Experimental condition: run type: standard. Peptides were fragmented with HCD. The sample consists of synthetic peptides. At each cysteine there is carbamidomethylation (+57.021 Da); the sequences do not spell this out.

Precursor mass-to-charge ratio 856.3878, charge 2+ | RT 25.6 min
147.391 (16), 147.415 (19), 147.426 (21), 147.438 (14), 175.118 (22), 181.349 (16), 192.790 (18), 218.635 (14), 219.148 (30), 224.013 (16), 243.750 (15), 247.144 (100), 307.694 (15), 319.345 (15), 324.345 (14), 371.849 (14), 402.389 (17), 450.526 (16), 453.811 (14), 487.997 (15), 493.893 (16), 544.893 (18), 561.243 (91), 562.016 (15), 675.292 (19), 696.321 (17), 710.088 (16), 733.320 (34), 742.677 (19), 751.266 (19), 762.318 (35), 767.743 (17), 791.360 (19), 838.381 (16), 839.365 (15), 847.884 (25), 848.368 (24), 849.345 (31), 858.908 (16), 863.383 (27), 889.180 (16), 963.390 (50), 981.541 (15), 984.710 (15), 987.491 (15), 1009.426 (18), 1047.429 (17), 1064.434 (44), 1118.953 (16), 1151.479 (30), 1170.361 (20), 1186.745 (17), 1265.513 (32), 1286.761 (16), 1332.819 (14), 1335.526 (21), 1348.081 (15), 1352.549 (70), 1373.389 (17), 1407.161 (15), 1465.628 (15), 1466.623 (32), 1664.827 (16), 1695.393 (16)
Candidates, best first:
1. VFISNSTNSSNPCER [confident, 99%]
PTMs: only the fixed ones
Chemical formula: C69H110N22O27S
Calculated monoisotopic mass: 1710.7631 Da
Assignments: 175.118 is y1; 219.148 is a2; 247.144 is b2; 561.243 is y4; 675.292 is y5; 733.320 is y13²⁺; 762.318 is y6; 847.884 is precursor-NH3²⁺; 849.345 is y7; 963.390 is y8; 1064.434 is y9; 1151.479 is y10; 1265.513 is y11; 1335.526 is y12-NH3; 1352.549 is y12; 1465.628 is y13